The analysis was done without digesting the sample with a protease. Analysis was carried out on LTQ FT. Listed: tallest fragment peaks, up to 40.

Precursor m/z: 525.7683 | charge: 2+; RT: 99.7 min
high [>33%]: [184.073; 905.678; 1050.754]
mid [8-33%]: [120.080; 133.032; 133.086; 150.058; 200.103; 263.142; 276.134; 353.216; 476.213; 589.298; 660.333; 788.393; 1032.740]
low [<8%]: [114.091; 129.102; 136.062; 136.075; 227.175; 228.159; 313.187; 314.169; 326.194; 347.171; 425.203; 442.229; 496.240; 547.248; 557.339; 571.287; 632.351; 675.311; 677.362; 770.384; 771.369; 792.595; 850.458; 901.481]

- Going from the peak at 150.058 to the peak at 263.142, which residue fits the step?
  The spacing of 113.084 matches leucine or isoleucine (L/I), whose residue mass is 113.084.

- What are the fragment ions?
  y1 +M (150.058), y2 +L (263.142), b2 +FQ (276.134), b3 +A (347.171), b4 +E (476.213), b5 +I (589.298), b6 +A (660.333), b7 +Q (788.393), b8 +L (901.481), b5-H2O (571.287), b7-H2O (770.384), b7-NH3 (771.369), int(IAQ) (313.187), int(AEI) (314.169), int(QAEI) (442.229), imm. F (120.080)

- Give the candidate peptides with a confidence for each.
  1) FQAEIAQLM	firm, 99%

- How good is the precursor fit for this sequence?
  The calculated value is m/z 525.7681, and the resulting error is +0.5 ppm.

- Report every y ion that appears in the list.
  y1 and y2.

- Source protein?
  Heat shock protein HSP 90-alpha A2 (HSP90AA2P, Q14568), residues 22 to 30; the same sequence is also encoded elsewhere (other genes: 3).

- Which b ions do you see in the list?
  b2, b3, b4, b5, b6, b7 and b8.